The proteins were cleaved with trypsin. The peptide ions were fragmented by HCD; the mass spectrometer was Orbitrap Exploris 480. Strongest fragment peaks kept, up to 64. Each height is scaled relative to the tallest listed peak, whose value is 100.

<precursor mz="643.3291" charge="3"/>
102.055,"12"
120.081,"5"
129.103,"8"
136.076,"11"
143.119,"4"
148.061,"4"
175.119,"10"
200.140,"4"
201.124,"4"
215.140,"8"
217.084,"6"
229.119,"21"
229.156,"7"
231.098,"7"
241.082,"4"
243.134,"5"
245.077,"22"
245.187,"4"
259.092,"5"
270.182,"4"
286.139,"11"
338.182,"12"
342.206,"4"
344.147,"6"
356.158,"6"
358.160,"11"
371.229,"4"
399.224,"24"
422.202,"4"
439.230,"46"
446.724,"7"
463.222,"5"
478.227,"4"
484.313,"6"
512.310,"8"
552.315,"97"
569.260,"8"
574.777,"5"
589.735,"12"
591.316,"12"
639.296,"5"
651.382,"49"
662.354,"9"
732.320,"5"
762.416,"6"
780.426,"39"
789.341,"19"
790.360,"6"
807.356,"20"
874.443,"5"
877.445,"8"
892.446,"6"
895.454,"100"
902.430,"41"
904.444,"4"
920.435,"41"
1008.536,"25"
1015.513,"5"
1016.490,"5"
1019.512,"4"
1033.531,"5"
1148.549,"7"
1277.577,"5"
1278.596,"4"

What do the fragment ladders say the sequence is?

For precursor m/z 643.3291 and charge 3+: neutral mass 1926.965 Da.

We read the y series from the C-terminus, starting from water plus a proton (19.018):
y1 175.119: +156.101 = R
y2 338.182: +163.063 = Y
y3 439.230: +101.048 = T
y4 552.315: +113.085 = L/I
y5 651.382: +99.067 = V
y6 780.426: +129.044 = E
y7 895.454: +115.028 = D
y8 1008.536: +113.082 = L/I
End of the y ladder to MH+: 919.44 = a gap, left open

b ladder, read from the N-terminal end, beginning with a proton (1.007):
b2 259.092: +258.085 = perhaps E + E
b 807.356: +548.264 = a gap, left open
b 920.435: +113.079 = L/I
b 1033.531: +113.096 = L/I
b 1148.549: +115.018 = D

Reading, N- to C-terminus: [gap 258.085][gap 548.264]LLDEVLTYR (unresolved stretches are given as masses). I and L are not distinguished.

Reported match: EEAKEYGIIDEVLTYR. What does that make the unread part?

258.085: EE, 258.085 by calculation
548.264: AKEYG, 548.259 by calculation
Whole peptide: calculated 1926.957 Da, measured 1926.965.

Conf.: secure, 99%
Ion assignments:
102.055  a1
136.076  immonium Y
175.119  y1
200.140  internal-AK
201.124  internal-ID-28
215.140  internal-LT
217.084  internal-DE-28
229.119  internal-ID
231.098  a2
241.082  b2-18
245.077  internal-DE
259.092  b2
338.182  y2
344.147  internal-DEV
358.160  internal-IDE
399.224  internal-GIID
422.202  y3-17
439.230  y3
463.222  internal-EYGI
478.227  internal-KEYG
552.315  y4
569.260  b5-18
574.777  b10^2
639.296  b11^2
651.382  y5
662.354  y11-18^2
732.320  b6-18
762.416  y6-18
780.426  y6
789.341  b7-18
807.356  b7
892.446  a8
895.454  y7
902.430  b8-18
920.435  b8
1008.536  y8
1015.513  b9-18
1016.490  b9-17
1033.531  b9
1148.549  b10